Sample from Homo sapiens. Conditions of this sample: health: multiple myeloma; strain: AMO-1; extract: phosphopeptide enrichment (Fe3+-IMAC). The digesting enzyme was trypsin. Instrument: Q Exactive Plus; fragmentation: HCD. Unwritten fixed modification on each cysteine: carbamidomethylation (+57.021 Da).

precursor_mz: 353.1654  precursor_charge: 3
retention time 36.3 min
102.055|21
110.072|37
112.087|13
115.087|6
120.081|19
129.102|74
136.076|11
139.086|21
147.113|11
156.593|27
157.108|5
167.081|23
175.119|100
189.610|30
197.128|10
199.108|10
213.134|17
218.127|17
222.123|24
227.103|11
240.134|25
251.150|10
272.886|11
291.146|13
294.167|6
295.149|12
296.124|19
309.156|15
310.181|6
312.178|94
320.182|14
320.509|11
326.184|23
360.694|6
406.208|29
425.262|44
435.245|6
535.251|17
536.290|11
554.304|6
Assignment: [-17.0265]-QKS[+79.9663]PEIHR
How sure: 99%
PTMs: cyclisation to pyroglutamate on the N-terminus and phosphorylation on S3 | Monoisotopic mass: 1056.4754 Da | Mass error: -0.9 ppm | Explained intensity: 67% | Protein: Bcl-2-associated transcription factor 1 (BCLAF1, Q9NYF8) | Protein's organism: Homo sapiens | Order taken from the database: Q1-K2
Fragment ions:
y1+ 175.119
y2+ 312.178
y3+ 425.262
imm(H) 110.072
b4-H3PO4+ 406.208
y2++ 156.593
b2+ 240.134
b2-H2O+ 222.123
y5++ 326.184
imm(E) 102.055
y3++ 213.134
b5-H3PO4+ 535.251
b3-H3PO4+ 309.156
imm(R-NH3) 112.087
y2-NH3+ 295.149
parent-H3PO4+++ 320.509
y4-H2O+ 536.290
int. PE 227.103
int. IH 251.150
int. PE-CO 199.108
y2-H2O+ 294.167
y4+ 554.304
y6-H3PO4++ 360.694
y1-H2O+ 157.108